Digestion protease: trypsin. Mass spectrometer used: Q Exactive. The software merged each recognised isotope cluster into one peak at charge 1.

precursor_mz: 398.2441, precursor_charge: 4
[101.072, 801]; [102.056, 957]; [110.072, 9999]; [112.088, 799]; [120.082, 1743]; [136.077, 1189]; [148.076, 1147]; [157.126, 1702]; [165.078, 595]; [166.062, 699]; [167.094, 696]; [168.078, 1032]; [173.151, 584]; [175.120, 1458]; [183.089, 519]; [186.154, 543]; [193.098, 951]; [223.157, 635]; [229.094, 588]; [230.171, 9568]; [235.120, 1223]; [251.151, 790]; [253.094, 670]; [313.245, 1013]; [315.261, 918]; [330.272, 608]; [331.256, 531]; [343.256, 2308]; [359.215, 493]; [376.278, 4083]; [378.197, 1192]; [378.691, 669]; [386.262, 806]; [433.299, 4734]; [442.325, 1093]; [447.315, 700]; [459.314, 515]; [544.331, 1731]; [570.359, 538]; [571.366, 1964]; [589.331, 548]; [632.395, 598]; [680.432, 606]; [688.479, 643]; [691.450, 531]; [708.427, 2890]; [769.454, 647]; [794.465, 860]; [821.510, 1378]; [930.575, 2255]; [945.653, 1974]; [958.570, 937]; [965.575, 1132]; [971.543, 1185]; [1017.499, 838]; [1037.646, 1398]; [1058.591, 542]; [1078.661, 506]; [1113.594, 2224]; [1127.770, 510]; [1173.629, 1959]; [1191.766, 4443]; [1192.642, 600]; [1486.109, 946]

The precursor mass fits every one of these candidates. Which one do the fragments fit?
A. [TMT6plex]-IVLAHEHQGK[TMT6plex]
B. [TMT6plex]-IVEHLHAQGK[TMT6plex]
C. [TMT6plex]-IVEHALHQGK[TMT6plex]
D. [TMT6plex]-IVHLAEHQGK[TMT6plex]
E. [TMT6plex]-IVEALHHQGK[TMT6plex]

The answer is B, [TMT6plex]-IVEHLHAQGK[TMT6plex]. The matched b and y ions number 4 for A, 10 for B, 6 for C, 4 for D and 5 for E.

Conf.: secure, 99%
Fragment annotation:
imm Q: 101.072
imm E: 102.056
imm H: 110.072
intact tag: 230.171
a(1): 315.261
b(1): 343.256
y(1): 376.278
y(2): 433.299
b(2): 442.325
y(3)-NH3: 544.331
b(3): 571.366
y(4): 632.395
a(4): 680.432
b(4): 708.427
y(5): 769.454
b(5): 821.510
a(6): 930.575
b(6): 958.570